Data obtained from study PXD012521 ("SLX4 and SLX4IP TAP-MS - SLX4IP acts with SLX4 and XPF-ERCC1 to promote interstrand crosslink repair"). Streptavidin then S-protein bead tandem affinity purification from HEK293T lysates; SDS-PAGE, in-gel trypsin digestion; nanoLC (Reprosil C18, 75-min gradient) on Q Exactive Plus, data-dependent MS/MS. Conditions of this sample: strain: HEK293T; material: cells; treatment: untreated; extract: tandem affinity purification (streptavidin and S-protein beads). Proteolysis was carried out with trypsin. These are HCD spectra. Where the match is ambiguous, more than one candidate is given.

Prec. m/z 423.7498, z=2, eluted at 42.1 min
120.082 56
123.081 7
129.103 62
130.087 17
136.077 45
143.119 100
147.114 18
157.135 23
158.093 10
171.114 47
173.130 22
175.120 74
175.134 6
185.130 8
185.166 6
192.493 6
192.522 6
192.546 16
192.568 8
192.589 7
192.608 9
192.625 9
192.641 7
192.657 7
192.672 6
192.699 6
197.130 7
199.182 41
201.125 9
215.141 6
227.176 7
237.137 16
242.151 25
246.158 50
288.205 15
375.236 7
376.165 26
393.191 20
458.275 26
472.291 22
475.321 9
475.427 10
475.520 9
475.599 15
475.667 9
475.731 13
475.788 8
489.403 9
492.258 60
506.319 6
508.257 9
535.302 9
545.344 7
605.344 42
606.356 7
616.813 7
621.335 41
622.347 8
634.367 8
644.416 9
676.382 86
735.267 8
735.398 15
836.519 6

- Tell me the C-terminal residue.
  R, that is, arginine.

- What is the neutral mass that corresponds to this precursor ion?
  The calculation (m/z − 1.00728) × 2 returns 845.485 Da.

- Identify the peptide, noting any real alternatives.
  1) GLALVW(diox)R (prob. 90%)

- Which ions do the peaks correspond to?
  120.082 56 ?
123.081 7 ?
129.103 62 ?
130.087 17 ?
136.077 45 ?
143.119 100 a2
147.114 18 ?
157.135 23 ?
158.093 10 y1-NH3
171.114 47 b2
173.130 22 ?
175.120 74 y1
175.134 6 ?
185.130 8 ?
185.166 6 ?
192.493 6 ?
192.522 6 ?
192.546 16 ?
192.568 8 ?
192.589 7 ?
192.608 9 ?
192.625 9 ?
192.641 7 ?
192.657 7 ?
192.672 6 ?
192.699 6 ?
197.130 7 ?
199.182 41 ?
201.125 9 ?
215.141 6 ?
227.176 7 ?
237.137 16 ?
242.151 25 b3
246.158 50 ?
288.205 15 ?
375.236 7 ?
376.165 26 y2-NH3
393.191 20 y2
458.275 26 ?
472.291 22 ?
475.321 9 ?
475.427 10 ?
475.520 9 ?
475.599 15 ?
475.667 9 ?
475.731 13 ?
475.788 8 ?
489.403 9 ?
492.258 60 y3
506.319 6 ?
508.257 9 ?
535.302 9 ?
545.344 7 ?
605.344 42 y4
606.356 7 ?
616.813 7 ?
621.335 41 ?
622.347 8 ?
634.367 8 ?
644.416 9 ?
676.382 86 y5
735.267 8 ?
735.398 15 ?
836.519 6 ?